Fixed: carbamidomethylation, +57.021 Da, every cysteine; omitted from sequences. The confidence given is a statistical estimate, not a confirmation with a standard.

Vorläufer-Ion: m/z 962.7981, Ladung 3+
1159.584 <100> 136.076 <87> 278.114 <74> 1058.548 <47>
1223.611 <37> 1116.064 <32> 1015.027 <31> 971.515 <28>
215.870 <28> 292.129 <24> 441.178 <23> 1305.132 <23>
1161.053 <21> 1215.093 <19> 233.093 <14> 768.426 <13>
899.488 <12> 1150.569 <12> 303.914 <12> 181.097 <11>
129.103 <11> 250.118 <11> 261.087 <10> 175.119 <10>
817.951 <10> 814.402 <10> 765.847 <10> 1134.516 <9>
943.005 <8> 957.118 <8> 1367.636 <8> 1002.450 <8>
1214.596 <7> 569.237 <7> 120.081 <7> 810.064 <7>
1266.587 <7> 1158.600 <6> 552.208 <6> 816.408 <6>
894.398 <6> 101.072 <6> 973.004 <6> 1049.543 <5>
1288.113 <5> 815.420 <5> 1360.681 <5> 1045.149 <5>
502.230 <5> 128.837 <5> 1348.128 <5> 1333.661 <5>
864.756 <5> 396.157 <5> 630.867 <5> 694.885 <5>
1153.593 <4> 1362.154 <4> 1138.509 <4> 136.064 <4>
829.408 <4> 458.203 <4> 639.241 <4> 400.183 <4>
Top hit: YNYQSDSSGSYVFECTVATVLALRR (99%)
PTMs: only the fixed ones
Calculated mass: 2885.3654 Da
Mass error: +2.4 ppm
Explained intensity: 73%
Backbone bonds with an ion: 14 of 24
Organism: Mus musculus
Peak annotations:
ion	m/z
y1+	175.119
y12++	694.885
y13++	768.426
y14++	817.951
y15++	899.488
y16++	943.005
y17++	971.515
y18++	1015.027
y19++	1058.548
y20++	1116.064
y21++	1159.584
y22++	1223.611
y23++	1305.132
y24++	1362.154
b2+	278.114
b3+	441.178
b4+	569.237
y19-H2O++	1049.543
y21-H2O++	1150.569
y22-H2O++	1214.596
y22-NH3++	1215.093
b2-NH3+	261.087
b4-NH3+	552.208
b5-NH3+	639.241
b24-NH3++	1348.128
a2+	250.118
p-NH3+++	957.118
int YQ	292.129
imm Q	101.072
imm F	120.081
imm Y	136.076

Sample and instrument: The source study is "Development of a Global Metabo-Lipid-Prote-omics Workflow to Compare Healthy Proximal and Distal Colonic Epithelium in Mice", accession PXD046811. Source species: Mus musculus. The sample: genotype: wild type; health: healthy. Proteolysis was carried out with trypsin. Data were collected with HCD fragmentation on Q Exactive HF-X.